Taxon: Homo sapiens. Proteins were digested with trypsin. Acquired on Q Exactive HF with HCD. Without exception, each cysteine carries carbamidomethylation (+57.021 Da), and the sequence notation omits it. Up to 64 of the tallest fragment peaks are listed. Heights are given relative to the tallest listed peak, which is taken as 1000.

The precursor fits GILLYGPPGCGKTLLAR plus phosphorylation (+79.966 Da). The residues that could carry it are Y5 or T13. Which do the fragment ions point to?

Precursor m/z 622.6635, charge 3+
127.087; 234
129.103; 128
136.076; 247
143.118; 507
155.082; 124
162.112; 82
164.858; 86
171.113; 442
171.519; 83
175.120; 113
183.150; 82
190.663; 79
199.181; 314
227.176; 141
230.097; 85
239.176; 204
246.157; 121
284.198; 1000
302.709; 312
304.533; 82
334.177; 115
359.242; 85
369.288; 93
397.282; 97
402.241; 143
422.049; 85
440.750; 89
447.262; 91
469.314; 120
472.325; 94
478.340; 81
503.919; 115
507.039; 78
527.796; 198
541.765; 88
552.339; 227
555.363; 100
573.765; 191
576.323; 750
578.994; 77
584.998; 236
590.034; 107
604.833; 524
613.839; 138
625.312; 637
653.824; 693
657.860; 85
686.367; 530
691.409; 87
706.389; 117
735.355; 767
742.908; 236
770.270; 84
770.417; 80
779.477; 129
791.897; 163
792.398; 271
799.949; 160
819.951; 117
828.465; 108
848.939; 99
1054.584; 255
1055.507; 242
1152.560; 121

The site is T13, that is, GILLYGPPGCGKT(ph)LLAR. Evidence: y11(2+) at 625.312, y12(2+) at 653.824 and y9 at 1055.507. Fits T13. Does not fit Y5.

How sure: almost certain
Ion assignments: 175.120 [y1] | 246.157 [y2] | 359.242 [y3] | 472.325 [y4] | 1055.507 [y9] | 1152.560 [y10] | 625.312 [y11(2+)] | 653.824 [y12(2+)] | 735.355 [y13(2+)] | 791.897 [y14(2+)] | 171.113 [b2] | 284.198 [b3] | 397.282 [b4] | 555.363 [y5-98] | 1054.584 [y10-98] | 527.796 [y10-98(2+)] | 576.323 [y11-98(2+)] | 604.833 [y12-98(2+)] | 686.367 [y13-98(2+)] | 742.908 [y14-98(2+)] | 143.118 [a2] | 369.288 [a4] | 127.087 [int(GP-28)] | 155.082 [int(GP)] | 199.181 [int(IL-28)] | 227.176 [int(IL)] | 334.177 [int(LYG)] | 447.262 [int(LLYG)] | 136.076 [imm(Y)] | 792.398 [y14(2+)+i]